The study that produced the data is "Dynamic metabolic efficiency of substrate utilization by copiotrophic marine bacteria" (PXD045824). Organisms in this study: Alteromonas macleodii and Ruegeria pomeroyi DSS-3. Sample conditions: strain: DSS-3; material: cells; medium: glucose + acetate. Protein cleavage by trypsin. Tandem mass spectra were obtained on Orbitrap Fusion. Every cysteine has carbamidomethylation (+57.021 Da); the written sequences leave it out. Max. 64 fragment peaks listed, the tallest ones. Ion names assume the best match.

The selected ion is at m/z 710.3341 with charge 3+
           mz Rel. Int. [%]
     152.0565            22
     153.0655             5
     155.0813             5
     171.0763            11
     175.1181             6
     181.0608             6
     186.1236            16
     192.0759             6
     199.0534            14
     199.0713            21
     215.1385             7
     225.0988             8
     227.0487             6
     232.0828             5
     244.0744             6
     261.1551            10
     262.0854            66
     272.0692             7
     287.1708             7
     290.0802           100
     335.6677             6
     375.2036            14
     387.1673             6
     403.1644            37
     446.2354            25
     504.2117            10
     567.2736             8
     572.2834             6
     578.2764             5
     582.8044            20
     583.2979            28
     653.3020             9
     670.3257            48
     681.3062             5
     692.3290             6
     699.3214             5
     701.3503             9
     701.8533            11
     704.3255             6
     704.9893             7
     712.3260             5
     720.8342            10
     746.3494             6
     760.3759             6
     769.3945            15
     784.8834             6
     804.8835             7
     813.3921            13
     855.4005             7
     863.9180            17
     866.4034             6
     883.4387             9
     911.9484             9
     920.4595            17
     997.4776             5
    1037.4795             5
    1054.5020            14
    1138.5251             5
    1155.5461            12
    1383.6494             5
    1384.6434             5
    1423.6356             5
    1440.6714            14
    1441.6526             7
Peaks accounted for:
| m/z | ion |
|---|---|
| 261.16 | y2 |
| 446.24 | y4 |
| 583.30 | y5 |
| 670.33 | y6 |
| 335.67 | y6(2+) |
| 769.39 | y7 |
| 883.44 | y8 |
| 997.48 | y9 |
| 1054.50 | y10 |
| 1155.55 | y11 |
| 578.28 | y11(2+) |
| 1383.65 | y13 |
| 692.33 | y13(2+) |
| 1440.67 | y14 |
| 720.83 | y14(2+) |
| 784.88 | y15(2+) |
| 813.39 | y16(2+) |
| 863.92 | y17(2+) |
| 920.46 | y18(2+) |
| 290.08 | b2 |
| 403.16 | b3 |
| 504.21 | b4 |
| 746.35 | b7 |
| 653.30 | y6-17 |
| 866.40 | y8-17 |
| 1037.48 | y10-17 |
| 1138.53 | y11-17 |
| 1423.64 | y14-17 |
| 712.33 | y14-17(2+) |
| 804.88 | y16-17(2+) |
| 855.40 | y17-17(2+) |
| 911.95 | y18-17(2+) |
| 272.07 | b2-18 |
| 1441.65 | b14-18 |
| 262.09 | a2 |
| 704.33 | parent-18(3+) |
| 155.08 | internal GP |
| 186.12 | internal GK |
| 215.14 | internal LT |
| 225.10 | internal SH |
| 287.17 | internal TGK |
| 387.17 | internal GPMT |
| 1384.64 | y13+i |
Putative peptide: CELTGKGPMTGNNVSHANNK
P(correct): 0.99
Mods: only the fixed ones; Chemical formula: C85H141N29O31S2; Monoisotopic mass: 2127.9790 Da; Mass error: +0.7 ppm; Cleavages seen: 15 of 19; Protein's organism: Ruegeria pomeroyi; Observed mass: 2127.980 Da